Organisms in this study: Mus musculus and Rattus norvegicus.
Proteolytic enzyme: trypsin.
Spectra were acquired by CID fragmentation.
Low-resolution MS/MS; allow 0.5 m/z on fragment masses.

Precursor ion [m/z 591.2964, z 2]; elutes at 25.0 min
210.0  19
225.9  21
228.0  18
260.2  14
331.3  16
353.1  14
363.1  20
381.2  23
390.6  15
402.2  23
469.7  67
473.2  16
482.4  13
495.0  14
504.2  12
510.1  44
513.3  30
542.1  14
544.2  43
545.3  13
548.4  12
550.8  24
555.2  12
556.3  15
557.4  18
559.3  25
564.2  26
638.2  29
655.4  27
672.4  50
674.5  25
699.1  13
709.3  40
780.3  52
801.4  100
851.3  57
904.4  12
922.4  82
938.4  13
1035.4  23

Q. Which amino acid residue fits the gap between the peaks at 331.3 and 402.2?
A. A residue mass of 71.0, that of alanine (A), matches the observed gap of 70.9.

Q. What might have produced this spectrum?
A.
  (fo)-GASHEQAAAALK - 90%

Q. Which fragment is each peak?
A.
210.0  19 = ?
225.9  21 = ?
228.0  18 = ?
260.2  14 = y2
331.3  16 = y3
353.1  14 = a4
363.1  20 = b4-18
381.2  23 = b4
390.6  15 = b8(2+)
402.2  23 = y4
469.7  67 = y9(2+)
473.2  16 = y5
482.4  13 = ?
495.0  14 = ?
504.2  12 = ?
510.1  44 = b5
513.3  30 = y10(2+)
542.1  14 = ?
544.2  43 = y6
545.3  13 = y6 iso1
548.4  12 = ?
550.8  24 = ?
555.2  12 = ?
556.3  15 = ?
557.4  18 = ?
559.3  25 = ?
564.2  26 = ?
638.2  29 = b6
655.4  27 = y7-17
672.4  50 = y7
674.5  25 = ?
699.1  13 = ?
709.3  40 = b7
780.3  52 = b8
801.4  100 = y8
851.3  57 = b9
904.4  12 = b10-18
922.4  82 = b10
938.4  13 = y9
1035.4  23 = b11

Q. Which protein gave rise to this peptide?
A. Disks large homolog 2 (Dlg2, Q91XM9, Mus musculus), residues 477 to 488; the same sequence is also encoded elsewhere (other genes: 1).

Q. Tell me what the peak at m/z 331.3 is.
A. m/z 331.3 is due to y3, that is, the last 3 residues (ALK), charge 1+.